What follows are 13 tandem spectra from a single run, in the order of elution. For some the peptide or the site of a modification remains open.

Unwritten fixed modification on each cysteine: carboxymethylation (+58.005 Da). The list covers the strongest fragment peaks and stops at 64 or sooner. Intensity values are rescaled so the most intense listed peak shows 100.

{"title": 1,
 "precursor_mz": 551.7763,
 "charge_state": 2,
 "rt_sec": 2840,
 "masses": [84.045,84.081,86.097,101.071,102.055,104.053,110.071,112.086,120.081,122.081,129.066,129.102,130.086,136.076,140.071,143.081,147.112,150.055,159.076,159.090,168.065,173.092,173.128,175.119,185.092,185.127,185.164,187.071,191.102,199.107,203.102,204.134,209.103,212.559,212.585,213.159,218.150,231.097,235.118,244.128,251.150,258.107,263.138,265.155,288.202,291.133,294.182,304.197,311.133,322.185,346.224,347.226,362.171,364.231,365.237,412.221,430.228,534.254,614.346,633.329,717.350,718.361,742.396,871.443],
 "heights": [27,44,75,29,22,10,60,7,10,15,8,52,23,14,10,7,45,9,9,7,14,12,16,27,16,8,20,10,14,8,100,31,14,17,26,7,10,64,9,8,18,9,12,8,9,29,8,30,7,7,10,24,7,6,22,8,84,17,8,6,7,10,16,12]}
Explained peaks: 147.112 y1 +K; 204.134 y2 +G; 430.228 y4 +PE; 614.346 y6 +AL; 871.443 y9 +EGA; 231.097 b2 +TE; 129.102 y1-H2O; 130.086 y1-NH3; 412.221 y4-H2O; 203.102 a2; 258.107 internal EGA; 84.045 imm(E-H2O); 84.081 imm(K-NH3); 86.097 imm(L/I); 102.055 imm(E)
Putative peptide: TEEGAALPEGK isolated at M+1 - almost certain
Chemical formula: C46H76N12O19
Calculated monoisotopic mass: 1100.5350 Da
Matched intensity: 47%

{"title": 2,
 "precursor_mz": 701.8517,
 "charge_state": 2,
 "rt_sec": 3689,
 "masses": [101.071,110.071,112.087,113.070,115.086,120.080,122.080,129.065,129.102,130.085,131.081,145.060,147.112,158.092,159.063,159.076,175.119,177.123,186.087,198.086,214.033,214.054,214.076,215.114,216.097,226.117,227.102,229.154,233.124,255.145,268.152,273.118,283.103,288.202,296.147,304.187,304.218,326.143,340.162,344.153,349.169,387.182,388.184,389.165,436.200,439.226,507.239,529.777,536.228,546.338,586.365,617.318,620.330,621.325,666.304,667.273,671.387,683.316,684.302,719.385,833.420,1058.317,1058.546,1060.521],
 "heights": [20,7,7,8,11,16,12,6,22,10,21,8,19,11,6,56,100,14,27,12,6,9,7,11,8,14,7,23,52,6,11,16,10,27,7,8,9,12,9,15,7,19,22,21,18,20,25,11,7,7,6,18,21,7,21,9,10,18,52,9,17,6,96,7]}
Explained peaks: 147.112 y1 +K; 349.169 y3 +SD; 436.200 y4 +S; 507.239 y5 +A; 620.330 y6 +I; 719.385 y7 +V; 833.420 y8 +N; 1058.546 y10 +PQ; 529.777 y10++; 159.076 b2 +AS; 216.097 b3 +G; 344.153 b4 +Q; 683.316 b7 +PQN; 129.102 y1-H2O; 130.085 y1-NH3; 198.086 b3-H2O; 326.143 b4-H2O; 131.081 a2; 273.118 internal SGQ; 340.162 internal PQN; 439.226 internal PQNV; 101.071 imm(Q)
Putative peptide: ASGQPQNVIASSDK isolated at M+1 - almost certain
Chemical formula: C57H96N18O23
Calculated monoisotopic mass: 1400.6896 Da
Matched intensity: 42%

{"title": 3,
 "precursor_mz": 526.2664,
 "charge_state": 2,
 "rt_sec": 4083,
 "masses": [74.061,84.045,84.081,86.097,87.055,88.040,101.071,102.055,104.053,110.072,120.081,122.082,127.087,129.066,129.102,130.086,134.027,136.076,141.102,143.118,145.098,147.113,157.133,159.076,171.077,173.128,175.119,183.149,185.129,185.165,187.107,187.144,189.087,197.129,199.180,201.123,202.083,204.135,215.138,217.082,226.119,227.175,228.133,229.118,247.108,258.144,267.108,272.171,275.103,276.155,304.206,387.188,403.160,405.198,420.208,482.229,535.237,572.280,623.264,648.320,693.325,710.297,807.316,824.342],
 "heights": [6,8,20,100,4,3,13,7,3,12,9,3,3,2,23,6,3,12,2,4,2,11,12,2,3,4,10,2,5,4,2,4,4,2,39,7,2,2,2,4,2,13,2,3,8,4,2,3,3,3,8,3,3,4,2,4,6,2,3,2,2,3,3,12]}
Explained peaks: 147.113 y1 +K; 276.155 y2 +E; 405.198 y3 +E; 623.264 y5 +SM; 710.297 y6 +S; 824.342 y7 +N; 227.175 b2 +LL; 129.102 y1-H2O; 130.086 y1-NH3; 258.144 y2-H2O; 387.188 y3-H2O; 807.316 y7-NH3; 199.180 a2; 202.083 internal NS; 228.133 internal LN; 84.045 imm(E-H2O); 84.081 imm(K-NH3); 86.097 imm(L/I); 87.055 imm(N); 102.055 imm(E); 104.053 imm(M)
Putative peptide: LLNSSMEEK isolated at M+1 - highly likely
Chemical formula: C43H75N11O17S
Calculated monoisotopic mass: 1049.5063 Da
Matched intensity: 58%

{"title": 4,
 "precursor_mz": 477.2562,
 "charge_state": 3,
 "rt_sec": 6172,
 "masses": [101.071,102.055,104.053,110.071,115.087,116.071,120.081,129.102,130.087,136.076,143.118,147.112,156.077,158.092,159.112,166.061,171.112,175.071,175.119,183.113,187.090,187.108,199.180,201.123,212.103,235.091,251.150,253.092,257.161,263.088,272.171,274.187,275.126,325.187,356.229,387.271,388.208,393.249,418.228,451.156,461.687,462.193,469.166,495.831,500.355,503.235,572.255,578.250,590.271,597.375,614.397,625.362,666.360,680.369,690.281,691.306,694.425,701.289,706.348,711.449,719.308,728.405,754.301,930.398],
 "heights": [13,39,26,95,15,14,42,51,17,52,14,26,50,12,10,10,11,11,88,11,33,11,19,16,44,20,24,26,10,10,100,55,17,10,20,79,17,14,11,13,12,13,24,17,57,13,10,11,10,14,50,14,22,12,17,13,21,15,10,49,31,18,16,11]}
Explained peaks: 175.119 y1 +R; 274.187 y2 +V; 387.271 y3 +L; 500.355 y4 +L; 614.397 y5 +N; 711.449 y6 +P; 356.229 y6++; 251.150 b2 +IH; 388.208 b3 +H; 503.235 b4 +D; 590.271 b5 +S; 719.308 b6 +E; 930.398 b8 +PN; 158.092 y1-NH3; 257.161 y2-NH3; 597.375 y5-NH3; 694.425 y6-NH3; 572.255 b5-H2O; 212.103 internal PN; 253.092 internal HD; 275.126 internal HH; 325.187 internal PNL; 469.166 internal HDSE; 102.055 imm(E); 110.071 imm(H)
Putative peptide: IHHDSEPNLLVR - almost certain
Chemical formula: C62H100N20O19
Calculated monoisotopic mass: 1428.7474 Da
Error: -0.4 ppm
Matched intensity: 50%

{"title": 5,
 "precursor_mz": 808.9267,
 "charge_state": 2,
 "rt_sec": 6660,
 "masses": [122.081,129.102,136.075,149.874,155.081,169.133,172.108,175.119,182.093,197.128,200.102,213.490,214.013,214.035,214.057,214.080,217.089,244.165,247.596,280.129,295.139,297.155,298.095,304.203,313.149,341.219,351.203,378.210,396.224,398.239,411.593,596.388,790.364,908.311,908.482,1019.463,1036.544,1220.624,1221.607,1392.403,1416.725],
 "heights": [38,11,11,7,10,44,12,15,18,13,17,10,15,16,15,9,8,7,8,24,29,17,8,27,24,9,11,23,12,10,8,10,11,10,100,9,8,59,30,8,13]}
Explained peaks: 244.165 y2 +PK; 341.219 y3 +P; 398.239 y4 +G; 908.482 y9; 1036.544 y10 +Q; 1220.624 y12 +PS; 200.102 b2 +QA; 297.155 b3 +P; 396.224 b4 +V; 129.102 y1-H2O; 182.093 b2-H2O; 280.129 b3-NH3; 378.210 b4-H2O; 172.108 a2; 155.081 internal GP; 169.133 internal PV-CO; 197.128 internal PV; 295.139 internal PSQ-H2O; 313.149 internal PSQ
Putative peptide: QAPVPSQPPTSQGPPK isolated at M+1 - almost certain
Chemical formula: C71H114N20O23
Calculated monoisotopic mass: 1614.8366 Da
Matched intensity: 60%

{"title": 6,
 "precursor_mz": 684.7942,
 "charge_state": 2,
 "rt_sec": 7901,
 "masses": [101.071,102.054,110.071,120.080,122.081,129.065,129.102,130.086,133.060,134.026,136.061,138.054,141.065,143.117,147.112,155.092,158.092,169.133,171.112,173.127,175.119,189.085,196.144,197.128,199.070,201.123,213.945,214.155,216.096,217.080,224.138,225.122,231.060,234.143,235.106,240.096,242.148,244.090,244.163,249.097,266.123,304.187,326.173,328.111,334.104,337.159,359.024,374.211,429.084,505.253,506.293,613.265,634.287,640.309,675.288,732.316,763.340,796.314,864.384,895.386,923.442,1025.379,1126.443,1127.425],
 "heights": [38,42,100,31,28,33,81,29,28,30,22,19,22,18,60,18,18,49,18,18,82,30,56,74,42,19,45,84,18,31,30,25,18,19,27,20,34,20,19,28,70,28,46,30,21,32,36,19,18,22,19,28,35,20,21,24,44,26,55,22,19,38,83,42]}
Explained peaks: 175.119 y1 +R; 374.211 y3 +AQ; 505.253 y4 +M; 634.287 y5 +E; 763.340 y6 +E; 864.384 y7 +T; 1025.379 y8 +C; 1126.443 y9 +T; 242.148 b2 +QL; 158.092 y1-NH3; 224.138 b2-H2O; 225.122 b2-NH3; 326.173 b3-NH3; 101.071 a1; 214.155 a2; 675.288 precursor-H2O++; 102.054 imm(E)
Putative peptide: QLTCTEEMAQR isolated at M+1 - highly likely
Chemical formula: C53H90N16O22S2
Calculated monoisotopic mass: 1366.5857 Da
Matched intensity: 32%

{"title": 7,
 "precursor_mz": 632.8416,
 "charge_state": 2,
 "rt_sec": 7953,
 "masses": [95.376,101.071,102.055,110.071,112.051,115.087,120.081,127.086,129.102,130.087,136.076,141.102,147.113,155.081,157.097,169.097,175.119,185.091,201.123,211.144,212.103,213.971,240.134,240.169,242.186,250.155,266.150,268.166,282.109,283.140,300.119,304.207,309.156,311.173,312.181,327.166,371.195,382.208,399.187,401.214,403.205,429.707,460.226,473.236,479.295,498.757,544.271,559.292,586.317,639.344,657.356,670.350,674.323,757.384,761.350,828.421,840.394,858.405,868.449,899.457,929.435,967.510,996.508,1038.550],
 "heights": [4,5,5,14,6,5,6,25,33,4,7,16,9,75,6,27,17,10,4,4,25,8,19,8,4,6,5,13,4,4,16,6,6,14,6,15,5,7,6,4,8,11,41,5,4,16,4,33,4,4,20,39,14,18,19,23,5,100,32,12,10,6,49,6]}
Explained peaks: 175.119 y1 +R; 401.214 y3 +PE; 670.350 y6 +PAT; 757.384 y7 +S; 828.421 y8 +A; 899.457 y9 +A; 996.508 y10 +P; 498.757 y10++; 155.081 b2 +GP; 268.166 b3 +L; 327.166 y6-NH3++; 250.155 b3-H2O; 127.086 a2; 240.169 a3; 240.134 internal PAA; 399.187 internal ATPE; 102.055 imm(E)
Putative peptide: GPLPAASPATPER isolated at M+1 - almost certain
Chemical formula: C55H90N16O18
Calculated monoisotopic mass: 1262.6619 Da
Matched intensity: 37%

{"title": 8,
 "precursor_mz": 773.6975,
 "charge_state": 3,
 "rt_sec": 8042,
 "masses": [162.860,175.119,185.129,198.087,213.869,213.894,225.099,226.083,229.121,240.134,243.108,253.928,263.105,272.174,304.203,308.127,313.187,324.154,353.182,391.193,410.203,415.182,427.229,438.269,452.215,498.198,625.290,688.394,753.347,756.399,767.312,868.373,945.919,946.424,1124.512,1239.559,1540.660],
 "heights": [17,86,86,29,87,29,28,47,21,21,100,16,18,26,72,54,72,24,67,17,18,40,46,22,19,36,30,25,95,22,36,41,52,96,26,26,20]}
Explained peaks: 175.119 y1 +R; 391.193 y3 +TD; 625.290 y5 +AY; 753.347 y7 +GA; 868.373 y8 +D; 1124.512 y10 +QK; 1239.559 y11 +D; 945.919 y18++; 185.129 b2 +AI; 313.187 b3 +Q; 427.229 b4 +N; 410.203 b4-NH3; 324.154 internal PPE; 452.215 internal PPEGA; 946.424 y18++ isotope
Putative peptide: AIQNPPEGAAEDQKDGAAYTDR isolated at M+2 - highly likely
Chemical formula: C96H149N29O38
Calculated monoisotopic mass: 2316.0618 Da
Matched intensity: 47%

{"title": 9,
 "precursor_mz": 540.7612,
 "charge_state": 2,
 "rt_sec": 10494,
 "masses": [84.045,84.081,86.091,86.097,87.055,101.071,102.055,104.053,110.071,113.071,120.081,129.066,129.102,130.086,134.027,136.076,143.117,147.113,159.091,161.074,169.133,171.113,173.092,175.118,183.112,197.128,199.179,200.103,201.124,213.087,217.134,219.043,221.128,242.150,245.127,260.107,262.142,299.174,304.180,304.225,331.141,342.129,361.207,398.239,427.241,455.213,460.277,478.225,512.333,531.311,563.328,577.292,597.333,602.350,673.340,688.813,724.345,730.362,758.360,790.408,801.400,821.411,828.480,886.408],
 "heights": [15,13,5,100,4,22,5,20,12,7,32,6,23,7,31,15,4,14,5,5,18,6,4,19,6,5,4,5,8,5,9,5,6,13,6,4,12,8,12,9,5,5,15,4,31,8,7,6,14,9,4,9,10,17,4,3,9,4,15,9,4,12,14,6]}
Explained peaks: 175.118 y1 +R; 563.328 y4 +FQL; 724.345 y5 +C; 201.124 a2; 84.045 imm(Q-NH3); 86.097 imm(L/I); 101.071 imm(Q); 120.081 imm(F)
Putative peptide: LDQCFQLR - about even

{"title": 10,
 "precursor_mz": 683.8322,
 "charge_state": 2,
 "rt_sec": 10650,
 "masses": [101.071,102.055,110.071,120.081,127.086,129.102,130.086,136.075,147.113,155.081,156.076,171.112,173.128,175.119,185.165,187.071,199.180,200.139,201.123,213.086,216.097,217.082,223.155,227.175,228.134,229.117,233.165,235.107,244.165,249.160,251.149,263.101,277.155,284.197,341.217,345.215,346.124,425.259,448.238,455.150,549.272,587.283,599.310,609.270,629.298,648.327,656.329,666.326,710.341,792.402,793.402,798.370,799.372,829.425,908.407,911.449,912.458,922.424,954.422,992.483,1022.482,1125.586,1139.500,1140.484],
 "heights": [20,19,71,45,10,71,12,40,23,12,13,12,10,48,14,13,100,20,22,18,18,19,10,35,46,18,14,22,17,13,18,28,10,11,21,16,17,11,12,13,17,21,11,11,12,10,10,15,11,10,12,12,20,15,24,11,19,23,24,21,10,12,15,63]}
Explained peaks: 147.113 y1 +K; 448.238 y4 +DSV; 792.402 y8; 1139.500 y11 +GEC; 227.175 b2 +LL; 284.197 b3 +G; 129.102 y1-H2O; 130.086 y1-NH3; 199.180 a2; 102.055 imm(E); 793.402 y8 isotope
Putative peptide: LLGECSGSIDSVK isolated at M+1 - more likely than not

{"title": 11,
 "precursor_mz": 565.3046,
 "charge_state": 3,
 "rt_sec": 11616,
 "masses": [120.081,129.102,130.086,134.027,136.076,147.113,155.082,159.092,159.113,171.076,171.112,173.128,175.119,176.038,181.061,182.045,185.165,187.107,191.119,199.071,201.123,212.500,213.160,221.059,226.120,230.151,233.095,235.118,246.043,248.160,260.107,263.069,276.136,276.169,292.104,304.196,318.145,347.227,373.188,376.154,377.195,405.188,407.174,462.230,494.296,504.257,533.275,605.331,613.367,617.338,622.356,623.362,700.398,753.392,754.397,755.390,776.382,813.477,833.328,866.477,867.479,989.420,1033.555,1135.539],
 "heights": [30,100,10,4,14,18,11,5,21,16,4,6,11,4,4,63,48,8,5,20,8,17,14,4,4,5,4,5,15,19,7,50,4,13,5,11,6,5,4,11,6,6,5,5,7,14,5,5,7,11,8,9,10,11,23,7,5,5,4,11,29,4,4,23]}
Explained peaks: 147.113 y1 +K; 776.382 y6; 1135.539 y9 +PFD; 213.160 b2 +IV; 129.102 y1-H2O; 130.086 y1-NH3; 185.165 a2; 120.081 imm(F); 159.092 imm(W)
Putative peptide: IVAFKPFDGEEWKK - about even

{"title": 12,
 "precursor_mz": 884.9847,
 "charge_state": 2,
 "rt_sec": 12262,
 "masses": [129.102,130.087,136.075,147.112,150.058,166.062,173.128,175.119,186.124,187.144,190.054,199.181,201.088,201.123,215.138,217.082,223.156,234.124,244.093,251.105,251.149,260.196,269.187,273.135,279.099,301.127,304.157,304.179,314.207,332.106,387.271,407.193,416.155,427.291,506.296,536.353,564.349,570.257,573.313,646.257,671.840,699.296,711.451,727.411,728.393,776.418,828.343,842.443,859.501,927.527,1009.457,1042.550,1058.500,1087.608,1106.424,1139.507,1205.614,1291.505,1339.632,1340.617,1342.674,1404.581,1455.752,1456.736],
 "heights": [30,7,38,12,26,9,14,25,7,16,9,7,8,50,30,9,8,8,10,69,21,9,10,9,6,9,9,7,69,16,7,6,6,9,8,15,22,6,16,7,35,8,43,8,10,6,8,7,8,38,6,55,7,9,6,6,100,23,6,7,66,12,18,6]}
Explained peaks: 175.119 y1 +R; 387.271 y3 +LV; 711.451 y6 +PNL; 927.527 y8 +SE; 1042.550 y9 +D; 1205.614 y10 +Y; 1342.674 y11 +H; 671.840 y11++; 1455.752 y12 +I; 201.123 b2 +SL; 314.207 b3 +I; 427.291 b4 +I; 564.349 b5 +H; 727.411 b6 +Y; 842.443 b7 +D; 776.418 y13-NH3++; 173.128 a2; 536.353 a5; 217.082 internal SE; 223.156 internal IH-CO; 251.149 internal IH; 273.135 internal HY-CO; 279.099 internal YD; 301.127 internal HY; 332.106 internal DSE; 416.155 internal HYD; 136.075 imm(Y)
Putative peptide: SLIIHYDSEPNLLVR - almost certain
Chemical formula: C80H129N21O24
Calculated monoisotopic mass: 1767.9519 Da
Error: +1.6 ppm
Matched intensity: 61%

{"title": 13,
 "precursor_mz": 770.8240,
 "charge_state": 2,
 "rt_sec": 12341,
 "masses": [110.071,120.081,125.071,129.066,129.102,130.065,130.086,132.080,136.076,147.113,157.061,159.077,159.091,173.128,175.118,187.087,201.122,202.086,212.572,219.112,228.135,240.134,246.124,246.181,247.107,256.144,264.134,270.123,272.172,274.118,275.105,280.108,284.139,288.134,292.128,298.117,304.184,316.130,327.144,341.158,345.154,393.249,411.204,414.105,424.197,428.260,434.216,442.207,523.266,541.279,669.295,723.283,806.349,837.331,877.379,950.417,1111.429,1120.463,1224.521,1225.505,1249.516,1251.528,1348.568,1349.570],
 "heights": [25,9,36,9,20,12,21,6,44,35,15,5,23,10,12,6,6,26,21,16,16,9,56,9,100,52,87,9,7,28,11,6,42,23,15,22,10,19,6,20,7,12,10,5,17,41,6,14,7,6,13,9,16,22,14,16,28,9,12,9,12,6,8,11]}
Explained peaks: 175.118 y1 +R; 434.216 y3 +MQ; 723.283 y5 +CQ; 837.331 y6 +N; 950.417 y7 +L; 1111.429 y8 +C; 1224.521 y9 +L; 316.130 b2 +EW; 298.117 b2-H2O; 411.204 b3-H2O; 288.134 a2; 159.091 imm(W)
Putative peptide: EWLCLNCQMQR isolated at M+1 - almost certain
Chemical formula: C63H98N18O21S3
Calculated monoisotopic mass: 1538.6316 Da
Matched intensity: 17%

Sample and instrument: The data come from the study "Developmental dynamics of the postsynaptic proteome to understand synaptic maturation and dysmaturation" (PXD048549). Organisms in this study: Callithrix jacchus and Mus musculus. The study tracks how the protein composition of the postsynaptic density changes during brain development in mice (2 to 12 weeks) and common marmosets (0 to 24 months) using label-free proteomics of purified postsynaptic density fractions. This dataset holds a single marmoset brain run, so it supports no within-dataset comparison. Conditions of this sample: health: normal; time: adult; extract: postsynaptic density fraction. The protein sample was treated with trypsin for digestion. Which instrument and fragmentation? Q Exactive HF-X and HCD.